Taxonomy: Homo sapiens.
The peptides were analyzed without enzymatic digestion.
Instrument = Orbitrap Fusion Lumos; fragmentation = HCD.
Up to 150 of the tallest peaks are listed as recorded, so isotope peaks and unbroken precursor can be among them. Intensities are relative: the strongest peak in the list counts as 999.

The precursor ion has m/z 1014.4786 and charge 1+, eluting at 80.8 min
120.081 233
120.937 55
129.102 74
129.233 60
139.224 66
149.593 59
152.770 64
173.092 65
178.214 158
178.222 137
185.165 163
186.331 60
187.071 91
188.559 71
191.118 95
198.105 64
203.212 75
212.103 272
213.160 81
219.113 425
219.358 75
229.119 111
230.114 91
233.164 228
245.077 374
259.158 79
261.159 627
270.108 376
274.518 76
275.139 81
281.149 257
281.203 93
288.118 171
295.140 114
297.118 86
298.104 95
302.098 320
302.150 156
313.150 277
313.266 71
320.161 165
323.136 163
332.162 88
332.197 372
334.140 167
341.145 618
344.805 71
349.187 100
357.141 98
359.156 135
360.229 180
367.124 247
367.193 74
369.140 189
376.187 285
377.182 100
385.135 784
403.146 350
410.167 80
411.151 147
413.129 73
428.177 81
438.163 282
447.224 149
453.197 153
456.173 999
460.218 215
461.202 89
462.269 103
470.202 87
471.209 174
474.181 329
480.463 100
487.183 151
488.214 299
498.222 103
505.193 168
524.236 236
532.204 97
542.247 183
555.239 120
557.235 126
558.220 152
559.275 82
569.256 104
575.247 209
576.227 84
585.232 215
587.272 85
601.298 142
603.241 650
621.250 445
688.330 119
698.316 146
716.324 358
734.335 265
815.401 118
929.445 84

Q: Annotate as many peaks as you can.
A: 120.08 -> F immonium, 212.10 -> int GTA-H2O, 230.11 -> int GTA, 245.08 -> b(2), 270.11 -> int EGT-H2O, 281.15 -> y(2), 288.12 -> int EGT, 302.10 -> b(3), 302.15 -> int TAF-H2O, 320.16 -> int TAF, 332.20 -> int AFL, 359.16 -> int EGTA, 360.23 -> int FLV, 377.18 -> int GTAF, 385.14 -> b(4)-H2O, 403.15 -> b(4), 456.17 -> b(5)-H2O, 474.18 -> b(5), 603.24 -> b(6)-H2O, 621.25 -> b(6), 716.32 -> b(7)-H2O, 734.34 -> b(7)

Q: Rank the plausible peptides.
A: DEGTAFLVY
Confidence: high, 99%